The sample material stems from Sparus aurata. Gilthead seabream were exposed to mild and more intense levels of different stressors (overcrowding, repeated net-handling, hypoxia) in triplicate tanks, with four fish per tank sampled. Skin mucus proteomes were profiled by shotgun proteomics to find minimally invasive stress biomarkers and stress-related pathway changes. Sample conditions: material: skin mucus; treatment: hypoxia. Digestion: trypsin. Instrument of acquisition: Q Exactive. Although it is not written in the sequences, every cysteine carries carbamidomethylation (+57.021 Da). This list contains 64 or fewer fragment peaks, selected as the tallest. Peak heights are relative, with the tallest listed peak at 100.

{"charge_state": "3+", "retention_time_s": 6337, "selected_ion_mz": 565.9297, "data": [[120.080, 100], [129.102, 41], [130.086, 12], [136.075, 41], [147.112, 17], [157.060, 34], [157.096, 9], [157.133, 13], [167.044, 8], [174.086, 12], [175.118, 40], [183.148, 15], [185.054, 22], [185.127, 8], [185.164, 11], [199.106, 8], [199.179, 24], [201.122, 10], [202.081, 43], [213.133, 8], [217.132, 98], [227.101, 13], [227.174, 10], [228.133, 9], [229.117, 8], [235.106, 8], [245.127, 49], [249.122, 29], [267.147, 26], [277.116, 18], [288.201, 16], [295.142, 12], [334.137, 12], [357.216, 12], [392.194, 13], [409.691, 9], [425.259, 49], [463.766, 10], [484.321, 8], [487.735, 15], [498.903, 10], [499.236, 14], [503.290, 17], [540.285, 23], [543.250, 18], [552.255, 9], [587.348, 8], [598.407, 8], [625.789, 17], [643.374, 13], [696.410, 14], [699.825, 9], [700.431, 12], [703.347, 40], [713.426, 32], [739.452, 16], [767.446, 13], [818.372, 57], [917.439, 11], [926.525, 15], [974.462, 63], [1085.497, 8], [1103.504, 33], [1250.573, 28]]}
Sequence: SNPFFEGVDYDHIR (99%)
Theoretical neutral mass: 1694.7689 Da
Precursor mass error: -1.0 ppm
Intensity explained: 71%
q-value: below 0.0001
Species: Sparus aurata
Observed mass: 1694.767 Da
Order not fixed by the main ion series: S1-N2, P3-F4
Assigned peaks: 175.118 y1 +R; 288.201 y2 +I; 425.259 y3 +H; 213.133 y3++; 540.285 y4 +D; 703.347 y5 +Y; 818.372 y6 +D; 409.691 y6++; 917.439 y7 +V; 974.462 y8 +G; 487.735 y8++; 1103.504 y9 +E; 552.255 y9++; 1250.573 y10 +F; 625.789 y10++; 498.903 y12+++ +PF; 202.081 b2 +SN; 1085.497 y9-H2O; 543.250 y9-H2O++; 185.054 b2-NH3; 174.086 a2; 129.102 internal GV-CO; 157.096 internal GV; 217.132 internal PF-CO; 245.127 internal PF; 249.122 internal FE-CO; 267.147 internal FF-CO; 277.116 internal FE; 295.142 internal FF; 334.137 internal FEG; 392.194 internal PFF; 120.080 F immonium; 136.075 Y immonium; 499.236 y12+++ isotope